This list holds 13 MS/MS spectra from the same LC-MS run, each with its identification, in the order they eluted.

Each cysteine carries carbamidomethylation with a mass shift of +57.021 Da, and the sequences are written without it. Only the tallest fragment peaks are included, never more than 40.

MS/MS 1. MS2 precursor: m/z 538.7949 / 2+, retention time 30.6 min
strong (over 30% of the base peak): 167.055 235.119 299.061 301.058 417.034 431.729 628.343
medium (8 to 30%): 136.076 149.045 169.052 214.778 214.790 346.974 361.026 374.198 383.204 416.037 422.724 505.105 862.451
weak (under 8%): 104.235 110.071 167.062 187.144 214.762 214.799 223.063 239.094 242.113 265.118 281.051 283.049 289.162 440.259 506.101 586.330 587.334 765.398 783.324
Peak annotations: imm(H) = 110.071, a2 = 187.144, y7-H2O^2 = 374.198, y7^2 = 383.204, y8-H2O^2 = 422.724, y8^2 = 431.729, y4 = 440.259, y6 = 628.343, y7 = 765.398, y8 = 862.451
Top hit: ITPHTSPAPR
Confidence in the match: 90%
Molecular formula: C47H77N15O14
Theoretical neutral mass: 1075.5774 Da
Backbone bonds with an ion: 4 of 9
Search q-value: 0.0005

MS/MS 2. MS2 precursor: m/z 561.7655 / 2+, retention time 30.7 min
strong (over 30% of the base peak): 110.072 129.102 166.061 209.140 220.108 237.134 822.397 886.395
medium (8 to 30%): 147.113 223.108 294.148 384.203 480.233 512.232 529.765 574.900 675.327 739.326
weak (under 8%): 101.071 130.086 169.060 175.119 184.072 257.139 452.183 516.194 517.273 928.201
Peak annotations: imm(Q) = 101.071, imm(H) = 110.072, y1-H2O = 129.102, y1-NH3 = 130.086, y1 = 147.113, a2 = 209.140, b2 = 237.134, y2 = 294.148, b3 = 384.203, y8-CH4SO^2 = 480.233, y8^2 = 512.232, parent-CH4SO^2 = 529.765, y6-CH4SO = 675.327, y6 = 739.326, y7-CH4SO = 822.397, y7 = 886.395
Top hit: VHFTSQEM[+15.9949]K
Confidence in the match: 99%
Molecular formula: C48H75N13O16S
Theoretical neutral mass: 1121.5175 Da
Backbone bonds with an ion: 5 of 8
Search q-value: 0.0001

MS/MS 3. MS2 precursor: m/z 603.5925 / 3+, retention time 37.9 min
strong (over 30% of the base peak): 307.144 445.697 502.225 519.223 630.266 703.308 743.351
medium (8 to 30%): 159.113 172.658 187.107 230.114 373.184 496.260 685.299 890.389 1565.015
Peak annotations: y2 = 307.144, b7^2 = 445.697, y4 = 519.223, b5 = 630.266, y6-H2O = 685.299, y6 = 703.308, b6 = 743.351, b7 = 890.389
Top hit: CREPSLM[+15.9949]ESPSPDCK
Confidence in the match: 90%
Molecular formula: C71H117N21O28S3
Theoretical neutral mass: 1807.7539 Da
Backbone bonds with an ion: 6 of 14
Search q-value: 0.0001

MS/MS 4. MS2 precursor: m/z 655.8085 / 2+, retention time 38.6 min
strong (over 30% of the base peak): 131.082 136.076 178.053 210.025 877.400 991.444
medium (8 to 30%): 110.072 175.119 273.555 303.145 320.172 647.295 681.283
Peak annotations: imm(Y) = 136.076, y1 = 175.119, b2-NH3 = 303.145, b2 = 320.172, parent-NH3^2 = 647.295, y5 = 681.283, y7 = 877.400, y8 = 991.444
Top hit: YRNPVSQCMR
Confidence in the match: 90%
Molecular formula: C53H87N19O16S2
Theoretical neutral mass: 1309.6020 Da
Backbone bonds with an ion: 4 of 9
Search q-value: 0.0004

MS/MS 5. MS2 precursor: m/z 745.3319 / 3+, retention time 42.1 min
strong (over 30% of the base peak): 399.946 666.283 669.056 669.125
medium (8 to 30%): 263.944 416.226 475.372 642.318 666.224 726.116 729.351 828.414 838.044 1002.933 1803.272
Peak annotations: y4 = 416.226, y6 = 642.318, y7 = 729.351, y8 = 828.414, y18^2 = 1002.933
Top hit: TQGTETHCQESFVSPEPGSR
Confidence in the match: 90%
Molecular formula: C91H140N28O36S
Theoretical neutral mass: 2232.9706 Da
Backbone bonds with an ion: 5 of 19
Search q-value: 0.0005

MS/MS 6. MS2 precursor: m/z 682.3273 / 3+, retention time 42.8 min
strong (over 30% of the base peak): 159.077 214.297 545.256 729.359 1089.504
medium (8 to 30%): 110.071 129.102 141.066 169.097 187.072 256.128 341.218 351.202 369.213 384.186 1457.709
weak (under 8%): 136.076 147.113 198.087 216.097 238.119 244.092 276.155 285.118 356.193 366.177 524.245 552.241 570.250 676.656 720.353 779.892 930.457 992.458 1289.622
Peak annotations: y1-H2O = 129.102, y1 = 147.113, a2 = 159.077, PA internal = 169.097, b2 = 187.072, a3 = 216.097, PAS-H2O internal = 238.119, b3 = 244.092, PAS internal = 256.128, y2 = 276.155, PASL internal = 369.213, y10^2 = 545.256, b7-H2O = 570.250, parent-NH3^3 = 676.656, y14-H2O^2 = 720.353, y14^2 = 729.359, y9 = 992.458, y10 = 1089.504, y12 = 1289.622, y14 = 1457.709
Top hit: GEGGTSVPASLPGGSKEEEEK
Confidence in the match: 90%
Molecular formula: C84H137N23O36
Theoretical neutral mass: 2043.9597 Da
Backbone bonds with an ion: 8 of 20
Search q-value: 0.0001

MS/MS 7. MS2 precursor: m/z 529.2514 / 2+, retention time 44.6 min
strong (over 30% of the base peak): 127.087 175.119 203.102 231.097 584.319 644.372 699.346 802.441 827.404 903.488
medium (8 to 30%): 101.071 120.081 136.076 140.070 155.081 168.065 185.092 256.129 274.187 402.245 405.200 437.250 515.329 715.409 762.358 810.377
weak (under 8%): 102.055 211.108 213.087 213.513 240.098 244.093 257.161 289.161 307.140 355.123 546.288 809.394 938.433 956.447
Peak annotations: imm(Q) = 101.071, imm(E) = 102.055, imm(F) = 120.081, imm(Y) = 136.076, y1 = 175.119, a2 = 203.102, b2-H2O = 213.087, b2 = 231.097, QD internal = 244.093, y2-NH3 = 257.161, y2 = 274.187, y6-H2O^2 = 405.200, y3 = 437.250, y4 = 584.319, y5 = 699.346, y6-H2O = 809.394, y6-NH3 = 810.377, y6 = 827.404, y7-H2O = 938.433, y7 = 956.447
Top hit: TEQDFYVR
Confidence in the match: 99%
Molecular formula: C47H68N12O16
Theoretical neutral mass: 1056.4876 Da
Backbone bonds with an ion: 7 of 7
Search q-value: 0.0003

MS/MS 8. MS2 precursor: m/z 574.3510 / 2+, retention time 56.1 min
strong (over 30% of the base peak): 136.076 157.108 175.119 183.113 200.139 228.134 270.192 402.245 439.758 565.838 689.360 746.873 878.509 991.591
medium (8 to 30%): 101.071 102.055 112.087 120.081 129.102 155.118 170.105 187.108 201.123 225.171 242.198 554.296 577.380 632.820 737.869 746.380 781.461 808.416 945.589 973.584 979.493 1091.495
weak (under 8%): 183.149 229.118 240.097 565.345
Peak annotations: imm(E) = 102.055, imm(R-NH3) = 112.087, y1-H2O = 157.108, y1 = 175.119, a2 = 242.198, b2 = 270.192, y8^2 = 439.758, y5-NH3 = 554.296, parent-H2O^2 = 565.345, parent-NH3^2 = 565.838, b5 = 577.380, y7 = 781.461, y8 = 878.509, a9 = 945.589, b9 = 973.584, y9 = 991.591
Top hit: RLPPLPAVER
Confidence in the match: 99%
Molecular formula: C52H90N16O13
Theoretical neutral mass: 1146.6873 Da
Backbone bonds with an ion: 5 of 9
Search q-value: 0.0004

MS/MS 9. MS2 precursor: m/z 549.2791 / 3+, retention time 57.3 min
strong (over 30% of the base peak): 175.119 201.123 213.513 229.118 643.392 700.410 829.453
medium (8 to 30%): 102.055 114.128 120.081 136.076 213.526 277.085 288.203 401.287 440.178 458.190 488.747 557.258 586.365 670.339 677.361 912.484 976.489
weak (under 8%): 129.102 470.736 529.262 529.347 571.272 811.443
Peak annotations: imm(E) = 102.055, y1 = 175.119, a2 = 201.123, b2 = 229.118, M[+15.9949]E internal = 277.085, y2 = 288.203, y3 = 401.287, y9^2 = 488.747, a6 = 529.262, y4 = 529.347, b6 = 557.258, y5 = 586.365, y6 = 643.392, b7 = 670.339, y7 = 700.410, y8-H2O = 811.443, y8 = 829.453, y9-CH4SO = 912.484, y9 = 976.489
Top hit: VEVDGGIM[+15.9949]EGGGQILR
Confidence in the match: 99%
Molecular formula: C68H116N20O25S
Theoretical neutral mass: 1644.8141 Da
Backbone bonds with an ion: 11 of 15
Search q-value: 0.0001

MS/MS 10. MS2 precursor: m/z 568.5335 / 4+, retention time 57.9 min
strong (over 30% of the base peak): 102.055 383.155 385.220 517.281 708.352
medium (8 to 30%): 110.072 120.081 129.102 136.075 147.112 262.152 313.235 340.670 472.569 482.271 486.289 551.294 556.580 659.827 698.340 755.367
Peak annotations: imm(E) = 102.055, imm(H) = 110.072, y1-H2O = 129.102, imm(Y) = 136.075, y1 = 147.112, b6-H2O^2 = 340.670, b3 = 385.220, y12^3 = 472.569, b4 = 482.271, y4 = 517.281, b5-H2O = 551.294, y11^2 = 659.827, b6 = 698.340, y12^2 = 708.352, b7 = 755.367
Top hit: RLDPSEGTPSYLEHATPCIK
Confidence in the match: 90%
Molecular formula: C98H155N27O33S
Theoretical neutral mass: 2270.1001 Da
Backbone bonds with an ion: 8 of 19
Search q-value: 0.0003

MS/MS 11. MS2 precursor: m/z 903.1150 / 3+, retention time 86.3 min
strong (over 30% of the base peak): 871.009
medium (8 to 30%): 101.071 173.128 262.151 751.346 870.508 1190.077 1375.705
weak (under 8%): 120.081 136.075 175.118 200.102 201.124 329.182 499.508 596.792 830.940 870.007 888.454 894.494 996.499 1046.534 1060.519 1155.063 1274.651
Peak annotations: imm(Q) = 101.071, a2 = 173.128, y1 = 175.118, b2 = 201.124, b3 = 329.182, y15^2 = 830.940, y16^2 = 888.454, y19^2 = 1046.534, y9 = 1060.519, y22^2 = 1190.077, y11 = 1274.651, y12 = 1375.705
Top hit: SLQADTTNTDTALTTLEEALADKER
Confidence in the match: 90%
Molecular formula: C111H187N31O47
Theoretical neutral mass: 2706.3196 Da
Backbone bonds with an ion: 9 of 24
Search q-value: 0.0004

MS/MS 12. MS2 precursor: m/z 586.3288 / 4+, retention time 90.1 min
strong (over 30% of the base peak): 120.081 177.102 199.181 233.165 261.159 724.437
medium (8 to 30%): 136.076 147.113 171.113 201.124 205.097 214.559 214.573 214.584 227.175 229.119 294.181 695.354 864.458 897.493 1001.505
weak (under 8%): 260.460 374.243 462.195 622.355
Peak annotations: imm(F) = 120.081, y1 = 147.113, LI-CO internal = 199.181, SL internal = 201.124, LI internal = 227.175, a2 = 233.165, b2 = 261.159, y2 = 294.181, b3 = 374.243, y5 = 622.355, PLHSLM[+15.9949] internal = 695.354, y7 = 864.458
Top hit: FLIIPLHSLM[+15.9949]PTVNQTQVFK
Confidence in the match: 90%
Molecular formula: C110H176N26O28S
Theoretical neutral mass: 2341.2868 Da
Backbone bonds with an ion: 6 of 19
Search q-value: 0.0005

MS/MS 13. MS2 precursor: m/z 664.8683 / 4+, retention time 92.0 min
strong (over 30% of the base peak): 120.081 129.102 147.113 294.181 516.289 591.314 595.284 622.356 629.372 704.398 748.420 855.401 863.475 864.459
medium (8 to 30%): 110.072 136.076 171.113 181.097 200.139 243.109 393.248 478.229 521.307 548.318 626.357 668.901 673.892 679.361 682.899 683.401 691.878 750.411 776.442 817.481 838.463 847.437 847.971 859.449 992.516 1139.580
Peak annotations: imm(H) = 110.072, imm(F) = 120.081, y1-H2O = 129.102, y1 = 147.113, NQ internal = 243.109, y2 = 294.181, y3 = 393.248, b4 = 478.229, y4 = 521.307, PLHSL internal = 548.318, b5 = 591.314, y5 = 622.356, b11^2 = 626.357, b12-H2O^2 = 673.892, PLHSLM internal = 679.361, b12^2 = 682.899, b12^2 13C = 683.401, b6 = 704.398, b13^2 = 748.420, y6 = 750.411, b7 = 817.481, b15-H2O^2 = 838.463, y7-NH3 = 847.437, y7 = 864.459
Top hit: SDKFLIIPLHSLMPTVNQTQVFK
Confidence in the match: 99%
Molecular formula: C123H198N30O33S
Theoretical neutral mass: 2655.4458 Da
Backbone bonds with an ion: 14 of 22
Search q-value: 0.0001

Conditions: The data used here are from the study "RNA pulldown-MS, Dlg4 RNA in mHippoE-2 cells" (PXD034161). Sample source (organism): Mus musculus. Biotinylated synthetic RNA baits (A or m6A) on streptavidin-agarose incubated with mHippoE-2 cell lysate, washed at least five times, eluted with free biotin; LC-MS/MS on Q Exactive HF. Conditions of this sample: strain: mHippoE-2; material: hippocampal cell line lysate; extract: RNA pulldown, streptavidin-agarose, biotin elution. The proteins were cleaved with trypsin. The mass spectrometer was Q Exactive HF.